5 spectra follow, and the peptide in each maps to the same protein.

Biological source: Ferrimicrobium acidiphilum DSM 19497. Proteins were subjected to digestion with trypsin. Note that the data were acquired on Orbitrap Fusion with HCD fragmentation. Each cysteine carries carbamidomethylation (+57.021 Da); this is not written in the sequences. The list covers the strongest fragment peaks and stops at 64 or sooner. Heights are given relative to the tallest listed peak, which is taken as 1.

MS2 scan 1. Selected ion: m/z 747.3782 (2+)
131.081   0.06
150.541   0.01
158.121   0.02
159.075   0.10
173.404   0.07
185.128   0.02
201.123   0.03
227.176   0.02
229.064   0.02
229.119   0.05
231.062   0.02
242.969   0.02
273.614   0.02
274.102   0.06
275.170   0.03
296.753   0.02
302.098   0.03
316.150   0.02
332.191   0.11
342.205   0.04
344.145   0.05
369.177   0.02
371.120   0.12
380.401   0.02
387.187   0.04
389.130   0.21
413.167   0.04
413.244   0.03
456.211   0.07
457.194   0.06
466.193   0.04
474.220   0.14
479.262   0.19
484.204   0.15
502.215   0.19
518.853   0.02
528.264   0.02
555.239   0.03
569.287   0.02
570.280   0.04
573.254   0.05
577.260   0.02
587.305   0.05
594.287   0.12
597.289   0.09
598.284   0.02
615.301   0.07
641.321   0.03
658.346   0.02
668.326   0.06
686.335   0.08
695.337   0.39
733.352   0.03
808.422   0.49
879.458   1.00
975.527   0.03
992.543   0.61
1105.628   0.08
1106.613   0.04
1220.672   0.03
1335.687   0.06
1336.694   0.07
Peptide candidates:
1) SADDLLAITN[Deamidated]FGQK	0.99
Identified fragments:
131.081   0.06 = a2
150.541   0.01 = ?
158.121   0.02 = ?
159.075   0.10 = b2
173.404   0.07 = ?
185.128   0.02 = int. LA
201.123   0.03 = int. DL-CO
227.176   0.02 = int. LL
229.064   0.02 = ?
229.119   0.05 = int. DL
231.062   0.02 = int. DD
242.969   0.02 = ?
273.614   0.02 = ?
274.102   0.06 = b3
275.170   0.03 = y2
296.753   0.02 = ?
302.098   0.03 = int. ADD
316.150   0.02 = ?
332.191   0.11 = y3
342.205   0.04 = int. DLL
344.145   0.05 = int. DDL
369.177   0.02 = ?
371.120   0.12 = b4-H2O
380.401   0.02 = ?
387.187   0.04 = ?
389.130   0.21 = b4
413.167   0.04 = ?
413.244   0.03 = ?
456.211   0.07 = ?
457.194   0.06 = ?
466.193   0.04 = ?
474.220   0.14 = a5
479.262   0.19 = y4
484.204   0.15 = b5-H2O
502.215   0.19 = b5
518.853   0.02 = ?
528.264   0.02 = ?
555.239   0.03 = ?
569.287   0.02 = ?
570.280   0.04 = ?
573.254   0.05 = ?
577.260   0.02 = y5-NH3
587.305   0.05 = a6
594.287   0.12 = y5
597.289   0.09 = b6-H2O
598.284   0.02 = ?
615.301   0.07 = b6
641.321   0.03 = ?
658.346   0.02 = a7
668.326   0.06 = b7-H2O
686.335   0.08 = b7
695.337   0.39 = y6
733.352   0.03 = ?
808.422   0.49 = y7
879.458   1.00 = y8
975.527   0.03 = ?
992.543   0.61 = y9
1105.628   0.08 = y10
1106.613   0.04 = ?
1220.672   0.03 = ?
1335.687   0.06 = y12
1336.694   0.07 = y12 M+1

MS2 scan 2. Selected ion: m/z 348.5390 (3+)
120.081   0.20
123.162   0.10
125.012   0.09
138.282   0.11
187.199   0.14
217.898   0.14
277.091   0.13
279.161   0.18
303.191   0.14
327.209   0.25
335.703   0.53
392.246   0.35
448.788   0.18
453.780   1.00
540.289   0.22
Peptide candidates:
1) M[Oxidation]LIIQ[Deamidated]RPR	0.95
Identified fragments:
120.081   0.20 = ?
123.162   0.10 = ?
125.012   0.09 = ?
138.282   0.11 = ?
187.199   0.14 = ?
217.898   0.14 = ?
277.091   0.13 = ?
279.161   0.18 = y4++
303.191   0.14 = ?
327.209   0.25 = parent-CH4SO+++
335.703   0.53 = y5++
392.246   0.35 = y6++
448.788   0.18 = y7++
453.780   1.00 = ?
540.289   0.22 = y4-NH3

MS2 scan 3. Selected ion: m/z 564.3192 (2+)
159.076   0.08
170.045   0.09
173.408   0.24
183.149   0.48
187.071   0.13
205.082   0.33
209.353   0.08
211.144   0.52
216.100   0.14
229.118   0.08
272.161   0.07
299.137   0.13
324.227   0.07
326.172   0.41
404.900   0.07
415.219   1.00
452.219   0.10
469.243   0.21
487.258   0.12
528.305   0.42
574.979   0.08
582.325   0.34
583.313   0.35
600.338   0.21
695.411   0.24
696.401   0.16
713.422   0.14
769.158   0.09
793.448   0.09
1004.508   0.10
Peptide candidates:
1) TNTIGIIPIDA	0.99
Identified fragments:
159.076   0.08 = ?
170.045   0.09 = ?
173.408   0.24 = ?
183.149   0.48 = int. IP-CO
187.071   0.13 = y2-H2O
205.082   0.33 = y2
209.353   0.08 = ?
211.144   0.52 = int. IP
216.100   0.14 = b2
229.118   0.08 = int. ID
272.161   0.07 = int. TIG
299.137   0.13 = b3-H2O
324.227   0.07 = int. IIP
326.172   0.41 = int. PID
404.900   0.07 = ?
415.219   1.00 = y4
452.219   0.10 = ?
469.243   0.21 = b5-H2O
487.258   0.12 = b5
528.305   0.42 = y5
574.979   0.08 = ?
582.325   0.34 = b6-H2O
583.313   0.35 = b6-NH3
600.338   0.21 = b6
695.411   0.24 = b7-H2O
696.401   0.16 = b7-NH3
713.422   0.14 = b7
769.158   0.09 = ?
793.448   0.09 = b8-NH3
1004.508   0.10 = ?

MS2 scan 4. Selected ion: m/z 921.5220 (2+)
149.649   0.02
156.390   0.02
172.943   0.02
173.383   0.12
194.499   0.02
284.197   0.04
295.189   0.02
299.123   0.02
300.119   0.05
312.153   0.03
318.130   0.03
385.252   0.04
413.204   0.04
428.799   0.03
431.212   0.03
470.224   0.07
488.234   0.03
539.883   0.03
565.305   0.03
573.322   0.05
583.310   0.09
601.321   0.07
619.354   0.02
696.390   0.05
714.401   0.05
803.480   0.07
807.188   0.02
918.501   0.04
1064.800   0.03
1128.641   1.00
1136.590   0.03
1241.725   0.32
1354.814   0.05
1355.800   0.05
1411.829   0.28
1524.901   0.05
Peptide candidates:
1) TN[Deamidated]TIGIIPIDAIFSPIR	0.95
Identified fragments:
149.649   0.02 = ?
156.390   0.02 = ?
172.943   0.02 = ?
173.383   0.12 = ?
194.499   0.02 = ?
284.197   0.04 = int. IGI
295.189   0.02 = ?
299.123   0.02 = ?
300.119   0.05 = b3-H2O
312.153   0.03 = ?
318.130   0.03 = b3
385.252   0.04 = y3
413.204   0.04 = b4-H2O
428.799   0.03 = ?
431.212   0.03 = b4
470.224   0.07 = b5-H2O
488.234   0.03 = b5
539.883   0.03 = ?
565.305   0.03 = ?
573.322   0.05 = a6
583.310   0.09 = b6-H2O
601.321   0.07 = b6
619.354   0.02 = y5
696.390   0.05 = b7-H2O
714.401   0.05 = b7
803.480   0.07 = y7
807.188   0.02 = ?
918.501   0.04 = y8
1064.800   0.03 = ?
1128.641   1.00 = y10
1136.590   0.03 = ?
1241.725   0.32 = y11
1354.814   0.05 = y12
1355.800   0.05 = ?
1411.829   0.28 = y13
1524.901   0.05 = y14

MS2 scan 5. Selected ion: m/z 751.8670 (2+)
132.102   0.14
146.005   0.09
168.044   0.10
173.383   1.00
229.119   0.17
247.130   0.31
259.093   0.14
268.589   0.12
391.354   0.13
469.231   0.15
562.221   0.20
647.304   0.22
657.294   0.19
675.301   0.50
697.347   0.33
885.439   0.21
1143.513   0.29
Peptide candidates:
1) SPDFDLPIEELDL	0.99
Identified fragments:
132.102   0.14 = y1
146.005   0.09 = ?
168.044   0.10 = ?
173.383   1.00 = ?
229.119   0.17 = y2-H2O
247.130   0.31 = y2
259.093   0.14 = int. EE
268.589   0.12 = ?
391.354   0.13 = ?
469.231   0.15 = int. PIEE
562.221   0.20 = b5
647.304   0.22 = a6
657.294   0.19 = b6-H2O
675.301   0.50 = b6
697.347   0.33 = int. PIEELD
885.439   0.21 = b8
1143.513   0.29 = b10

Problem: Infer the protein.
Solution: DNA-directed RNA polymerase subunit alpha (rpoA, A0A0D8FWV2).

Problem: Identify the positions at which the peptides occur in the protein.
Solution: MLIIQRPR (1-8), TNTIGIIPIDA (156-166), TNTIGIIPIDAIFSPIR (156-172), SPDFDLPIEELDL (244-256), SADDLLAITNFGQK (279-292).

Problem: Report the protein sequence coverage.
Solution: 17%, that is 52 of 312 residues.